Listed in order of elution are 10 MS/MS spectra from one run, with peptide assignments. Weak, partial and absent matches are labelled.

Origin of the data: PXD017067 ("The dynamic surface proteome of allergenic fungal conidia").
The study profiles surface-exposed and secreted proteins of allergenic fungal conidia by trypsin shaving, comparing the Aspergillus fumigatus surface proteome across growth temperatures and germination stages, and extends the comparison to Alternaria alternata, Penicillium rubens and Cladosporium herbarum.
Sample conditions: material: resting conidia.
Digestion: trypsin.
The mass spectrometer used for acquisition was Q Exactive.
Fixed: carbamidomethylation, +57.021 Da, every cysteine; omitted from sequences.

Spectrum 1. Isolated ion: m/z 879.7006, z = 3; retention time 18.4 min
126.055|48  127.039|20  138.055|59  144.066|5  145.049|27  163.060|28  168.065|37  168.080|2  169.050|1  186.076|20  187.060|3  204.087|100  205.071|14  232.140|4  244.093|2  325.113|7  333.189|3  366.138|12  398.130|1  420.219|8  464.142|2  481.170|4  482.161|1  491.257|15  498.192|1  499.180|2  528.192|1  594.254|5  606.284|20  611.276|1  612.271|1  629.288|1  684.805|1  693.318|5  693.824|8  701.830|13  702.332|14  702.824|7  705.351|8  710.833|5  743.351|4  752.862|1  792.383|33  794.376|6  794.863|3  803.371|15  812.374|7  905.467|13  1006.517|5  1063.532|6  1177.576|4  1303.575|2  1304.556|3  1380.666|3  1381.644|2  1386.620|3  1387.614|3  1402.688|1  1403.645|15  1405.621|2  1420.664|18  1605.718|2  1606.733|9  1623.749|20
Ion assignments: 138.055 HexNAc fragment, 144.066 HexNAc fragment, 168.065 HexNAc-2H2O, 186.076 HexNAc-H2O, 204.087 HexNAc, 232.140 y2, 244.093 b2, 333.189 y3, 366.138 HexHexNAc, 398.130 b4-NH3, 420.219 y4, 491.257 y5, 498.192 b5-H2O, 499.180 b5-NH3, 528.192 Hex2HexNAc, 606.284 y6, 611.276 b6-H2O, 629.288 b6, 705.351 y7, 710.833 Y0++, 792.383 y8, 812.374 Y1++, 905.467 y9, 1006.517 y10, 1063.532 y11, 1177.576 y12, 1420.664 Y0, 1623.749 Y1
Plausible peptides:
#1 QDN[+1216.4229]GTISVDASTGR, probability 90%
Formula: C101H169N21O60
Bond coverage: 11 of 13
Residues whose order the peaks leave open: Q1-D2, G13-R14

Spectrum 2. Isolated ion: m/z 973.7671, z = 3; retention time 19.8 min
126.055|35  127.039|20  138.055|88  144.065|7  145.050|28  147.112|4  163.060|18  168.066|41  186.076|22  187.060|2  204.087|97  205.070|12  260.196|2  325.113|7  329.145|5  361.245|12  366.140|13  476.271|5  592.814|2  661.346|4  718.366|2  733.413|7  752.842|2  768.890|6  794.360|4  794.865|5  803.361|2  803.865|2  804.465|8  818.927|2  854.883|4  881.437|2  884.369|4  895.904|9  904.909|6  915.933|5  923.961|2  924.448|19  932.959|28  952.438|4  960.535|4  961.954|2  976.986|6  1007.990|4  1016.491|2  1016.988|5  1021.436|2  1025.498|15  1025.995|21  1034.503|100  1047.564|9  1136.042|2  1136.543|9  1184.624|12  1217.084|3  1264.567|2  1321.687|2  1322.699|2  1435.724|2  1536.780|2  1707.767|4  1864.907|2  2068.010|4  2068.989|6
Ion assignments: 138.055 HexNAc fragment, 144.065 HexNAc fragment, 147.112 y1, 168.066 HexNAc-2H2O, 186.076 HexNAc-H2O, 204.087 HexNAc, 260.196 y2, 329.145 b3, 361.245 y3, 366.140 HexHexNAc, 476.271 y4, 592.814 y12++, 661.346 y13++, 718.366 y14++, 733.413 y7, 752.842 b15++, 768.890 y15++, 794.360 b16-H2O++, 794.865 b16-H2O++ iso1, 803.361 b16++, 803.865 b16++ iso1, 932.959 Y0++, 960.535 y10, 1034.503 Y1++, 1047.564 y11, 1136.042 Y2++, 1184.624 y12, 1321.687 y13, 1322.699 y13 iso1, 1435.724 y14, 1536.780 y15, 1864.907 Y0
Plausible peptides:
#1 DN[+1054.3700]VTNHHSGVAGSLDTIK, probability 90%
Formula: C117H191N27O59
Bond coverage: 11 of 17
Residues whose order the peaks leave open: D1-V3, G9-A11, G12-L14

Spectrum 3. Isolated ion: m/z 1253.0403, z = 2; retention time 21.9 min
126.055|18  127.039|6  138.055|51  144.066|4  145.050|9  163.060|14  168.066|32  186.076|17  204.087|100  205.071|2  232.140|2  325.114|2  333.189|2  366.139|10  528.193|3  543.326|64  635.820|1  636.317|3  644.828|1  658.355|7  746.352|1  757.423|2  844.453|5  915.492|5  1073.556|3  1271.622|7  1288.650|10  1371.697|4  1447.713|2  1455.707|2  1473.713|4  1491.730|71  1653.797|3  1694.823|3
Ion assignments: 138.055 HexNAc fragment, 144.066 HexNAc fragment, 168.066 HexNAc-2H2O, 186.076 HexNAc-H2O, 204.087 HexNAc, 232.140 y2, 333.189 y3, 366.139 HexHexNAc, 528.193 Hex2HexNAc, 543.326 y5, 644.828 Y0++, 658.355 y6, 757.423 y7, 844.453 y8, 915.492 y9, 1073.556 y11, 1288.650 Y0, 1491.730 Y1, 1694.823 Y2
Plausible peptides:
#1 TN[+1216.4229]GTASVDPLTGR, probability 90%
Formula: C98H165N19O56
Bond coverage: 8 of 12
Residues whose order the peaks leave open: T1-N2, G3-T4, P9-L10, G12-R13

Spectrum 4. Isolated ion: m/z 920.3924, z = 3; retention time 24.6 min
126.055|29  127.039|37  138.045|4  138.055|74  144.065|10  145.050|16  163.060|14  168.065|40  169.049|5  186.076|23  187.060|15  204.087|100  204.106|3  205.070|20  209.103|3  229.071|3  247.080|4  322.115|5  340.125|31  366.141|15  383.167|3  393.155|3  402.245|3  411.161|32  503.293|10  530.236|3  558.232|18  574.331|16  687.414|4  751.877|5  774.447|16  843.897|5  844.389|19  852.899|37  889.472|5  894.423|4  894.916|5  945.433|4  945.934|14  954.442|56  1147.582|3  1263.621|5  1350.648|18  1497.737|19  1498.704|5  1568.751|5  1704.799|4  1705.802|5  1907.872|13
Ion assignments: 138.055 HexNAc fragment, 144.065 HexNAc fragment, 168.065 HexNAc-2H2O, 186.076 HexNAc-H2O, 204.087 HexNAc, 209.103 int(HA), 322.115 b3-H2O, 340.125 b3, 366.141 HexHexNAc, 383.167 a4, 393.155 b4-H2O, 402.245 y3, 411.161 b4, 503.293 y4, 530.236 a5, 558.232 b5, 574.331 y5, 687.414 y6, 751.877 y14++, 774.447 y7, 852.899 Y0++, 889.472 y8, 954.442 Y1++, 1147.582 y11, 1704.799 Y0, 1705.802 Y0 iso1, 1907.872 Y1
Plausible peptides:
#1 SDHAFSGN[+1054.3700]DSLATLNR, probability 90%
Formula: C110H175N25O57
Bond coverage: 10 of 15
Residues whose order the peaks leave open: S1-D2, S6-N8, L14-R16

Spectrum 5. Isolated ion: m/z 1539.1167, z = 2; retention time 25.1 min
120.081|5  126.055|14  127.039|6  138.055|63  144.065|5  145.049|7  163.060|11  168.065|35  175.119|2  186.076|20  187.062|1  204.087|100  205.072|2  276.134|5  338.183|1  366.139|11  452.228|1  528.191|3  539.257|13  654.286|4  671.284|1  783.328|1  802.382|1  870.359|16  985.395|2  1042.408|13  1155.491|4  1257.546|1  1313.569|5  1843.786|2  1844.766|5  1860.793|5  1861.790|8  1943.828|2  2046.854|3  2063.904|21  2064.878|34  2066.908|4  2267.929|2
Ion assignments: 120.081 immonium F, 138.055 HexNAc fragment, 144.065 HexNAc fragment, 168.065 HexNAc-2H2O, 175.119 y1, 186.076 HexNAc-H2O, 204.087 HexNAc, 276.134 b3, 338.183 y2, 366.139 HexHexNAc, 452.228 y3, 528.191 Hex2HexNAc, 539.257 y4, 654.286 y5, 783.328 y6, 802.382 b9-NH3, 870.359 y7, 985.395 y8, 1042.408 y9, 1155.491 y10, 1313.569 y12, 1860.793 Y0, 1861.790 Y0 iso1, 2063.904 Y1
Plausible peptides:
#1 GAFASN[+1216.4229]GTLGDSEDSNYR, probability 90%
Formula: C122H189N25O67
Bond coverage: 12 of 17
Residues whose order the peaks leave open: G1-F3, A4-N6, G7-T8

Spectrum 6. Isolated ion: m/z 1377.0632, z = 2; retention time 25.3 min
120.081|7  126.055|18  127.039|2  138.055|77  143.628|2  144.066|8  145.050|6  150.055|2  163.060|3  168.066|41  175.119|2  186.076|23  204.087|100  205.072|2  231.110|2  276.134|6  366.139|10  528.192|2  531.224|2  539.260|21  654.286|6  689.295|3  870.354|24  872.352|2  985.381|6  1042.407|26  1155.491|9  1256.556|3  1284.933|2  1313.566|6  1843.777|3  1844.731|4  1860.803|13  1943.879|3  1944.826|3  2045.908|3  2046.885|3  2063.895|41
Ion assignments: 120.081 immonium F, 138.055 HexNAc fragment, 144.066 HexNAc fragment, 168.066 HexNAc-2H2O, 175.119 y1, 186.076 HexNAc-H2O, 204.087 HexNAc, 276.134 b3, 366.139 HexHexNAc, 528.192 Hex2HexNAc, 531.224 b6-NH3, 539.260 y4, 654.286 y5, 689.295 b8-NH3, 870.354 y7, 985.381 y8, 1042.407 y9, 1155.491 y10, 1256.556 y11, 1313.566 y12, 1860.803 Y0, 2063.895 Y1
Plausible peptides:
#1 GAFASN[+892.3172]GTLGDSEDSNYR, probability 90%
Formula: C110H169N25O57
Bond coverage: 10 of 17
Residues whose order the peaks leave open: G1-F3, A4-N6, S12-E13, S15-Y17

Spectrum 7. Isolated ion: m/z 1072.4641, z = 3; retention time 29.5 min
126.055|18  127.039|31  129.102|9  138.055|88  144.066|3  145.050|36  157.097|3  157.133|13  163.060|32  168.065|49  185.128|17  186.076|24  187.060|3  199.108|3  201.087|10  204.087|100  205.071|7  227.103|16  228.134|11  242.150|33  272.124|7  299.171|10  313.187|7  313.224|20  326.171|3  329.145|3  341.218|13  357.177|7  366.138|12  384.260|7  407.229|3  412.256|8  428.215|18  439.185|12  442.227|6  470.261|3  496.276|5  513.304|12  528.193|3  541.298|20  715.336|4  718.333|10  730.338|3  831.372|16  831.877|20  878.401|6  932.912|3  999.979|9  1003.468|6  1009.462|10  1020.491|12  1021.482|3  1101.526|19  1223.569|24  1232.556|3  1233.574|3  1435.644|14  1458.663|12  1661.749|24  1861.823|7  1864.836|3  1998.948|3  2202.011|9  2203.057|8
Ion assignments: 129.102 y1-H2O, 138.055 HexNAc fragment, 144.066 HexNAc fragment, 157.097 int(GV), 157.133 a2, 168.065 HexNAc-2H2O, 185.128 b2, 186.076 HexNAc-H2O, 199.108 int(PT), 201.087 int(AE), 204.087 HexNAc, 227.103 int(EP), 228.134 int(GVA), 242.150 b3, 313.224 a4, 341.218 b4, 357.177 int(GVAE), 366.138 HexHexNAc, 384.260 a5, 412.256 b5, 439.185 int(PEPD), 513.304 a6, 528.193 Hex2HexNAc, 541.298 b6, 999.979 Y0++, 1003.468 y8-NH3, 1020.491 y8, 1101.526 Y1++, 1458.663 y12, 1998.948 Y0
Plausible peptides:
#1 AIGVAEPEPDPTFYHNN[+1216.4229]K, probability 90%
Formula: C136H207N25O64
Bond coverage: 6 of 17
Residues whose order the peaks leave open: A1-I2, P7-D10, P11-K18

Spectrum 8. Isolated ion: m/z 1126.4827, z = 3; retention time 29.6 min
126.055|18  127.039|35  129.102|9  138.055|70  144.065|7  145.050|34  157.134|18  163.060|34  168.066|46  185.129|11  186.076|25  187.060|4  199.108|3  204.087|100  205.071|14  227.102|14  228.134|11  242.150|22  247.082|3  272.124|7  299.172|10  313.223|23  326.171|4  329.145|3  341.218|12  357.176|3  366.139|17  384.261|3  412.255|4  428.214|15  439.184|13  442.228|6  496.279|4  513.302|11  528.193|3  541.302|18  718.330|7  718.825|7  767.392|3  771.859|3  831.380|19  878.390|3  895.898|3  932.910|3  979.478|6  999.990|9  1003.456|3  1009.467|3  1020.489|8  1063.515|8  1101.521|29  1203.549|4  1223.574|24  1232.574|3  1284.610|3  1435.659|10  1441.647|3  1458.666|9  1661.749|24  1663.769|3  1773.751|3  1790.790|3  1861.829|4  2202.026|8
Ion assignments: 129.102 y1-H2O, 138.055 HexNAc fragment, 144.065 HexNAc fragment, 157.134 a2, 168.066 HexNAc-2H2O, 185.129 b2, 186.076 HexNAc-H2O, 199.108 int(PT), 204.087 HexNAc, 227.102 int(EP), 228.134 int(GVA), 242.150 b3, 313.223 a4, 341.218 b4, 357.176 int(GVAE), 366.139 HexHexNAc, 384.261 a5, 412.255 b5, 439.184 int(PEPD), 513.302 a6, 528.193 Hex2HexNAc, 541.302 b6, 767.392 b8, 979.478 b10, 999.990 Y0++, 1003.456 y8-NH3, 1020.489 y8, 1101.521 Y1++, 1232.574 y10, 1441.647 y12-NH3, 1458.666 y12, 2202.026 Y1
Plausible peptides:
#1 AIGVAEPEPDPTFYHNN[+1378.4757]K, probability 90%
Formula: C142H217N25O69
Bond coverage: 7 of 17
Residues whose order the peaks leave open: A1-I2, P7-E8, P9-D10, P11-K18

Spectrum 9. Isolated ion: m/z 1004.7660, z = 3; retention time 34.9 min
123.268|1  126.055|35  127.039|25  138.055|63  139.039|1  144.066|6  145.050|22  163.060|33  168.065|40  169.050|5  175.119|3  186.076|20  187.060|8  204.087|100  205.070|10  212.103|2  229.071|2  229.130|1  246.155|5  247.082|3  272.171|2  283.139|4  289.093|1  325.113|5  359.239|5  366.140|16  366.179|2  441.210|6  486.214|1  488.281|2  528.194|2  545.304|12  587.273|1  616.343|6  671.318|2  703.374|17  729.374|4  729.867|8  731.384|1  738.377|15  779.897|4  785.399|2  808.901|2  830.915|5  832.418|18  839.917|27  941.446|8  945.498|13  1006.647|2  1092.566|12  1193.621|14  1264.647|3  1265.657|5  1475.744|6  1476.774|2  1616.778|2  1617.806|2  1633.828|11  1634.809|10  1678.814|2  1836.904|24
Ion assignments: 138.055 HexNAc fragment, 144.066 HexNAc fragment, 168.065 HexNAc-2H2O, 175.119 y1, 186.076 HexNAc-H2O, 204.087 HexNAc, 212.103 int(PN), 229.130 y2-NH3, 246.155 y2, 283.139 int(PNA), 359.239 y3, 366.140 HexHexNAc, 441.210 b5, 488.281 y4, 528.194 Hex2HexNAc, 545.304 y5, 616.343 y6, 671.318 b7-H2O, 703.374 y7, 729.374 y14-H2O++, 729.867 y14-NH3++, 738.377 y14++, 832.418 y8, 945.498 y9, 1092.566 y10, 1193.621 y11, 1264.647 y12, 1475.744 y14, 1633.828 Y0, 1836.904 Y1
Plausible peptides:
#1 ASPN[+1378.4757]ATFLESAGEIAR, probability 90%
Formula: C122H198N22O65
Bond coverage: 13 of 15
Residues whose order the peaks leave open: A1-S2, P3-N4

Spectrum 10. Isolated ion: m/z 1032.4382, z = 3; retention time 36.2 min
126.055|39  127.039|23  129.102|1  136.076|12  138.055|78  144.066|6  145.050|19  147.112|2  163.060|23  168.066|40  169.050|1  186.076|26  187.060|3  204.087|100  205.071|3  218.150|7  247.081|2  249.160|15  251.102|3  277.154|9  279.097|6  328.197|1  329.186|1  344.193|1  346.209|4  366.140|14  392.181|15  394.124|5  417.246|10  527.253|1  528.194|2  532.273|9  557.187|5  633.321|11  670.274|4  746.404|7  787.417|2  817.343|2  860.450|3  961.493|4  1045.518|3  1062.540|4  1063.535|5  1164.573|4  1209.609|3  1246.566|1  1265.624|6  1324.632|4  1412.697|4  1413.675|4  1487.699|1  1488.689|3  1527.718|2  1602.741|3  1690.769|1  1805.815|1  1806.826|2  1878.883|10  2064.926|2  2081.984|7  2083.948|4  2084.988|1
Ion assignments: -
Plausible peptides: unknown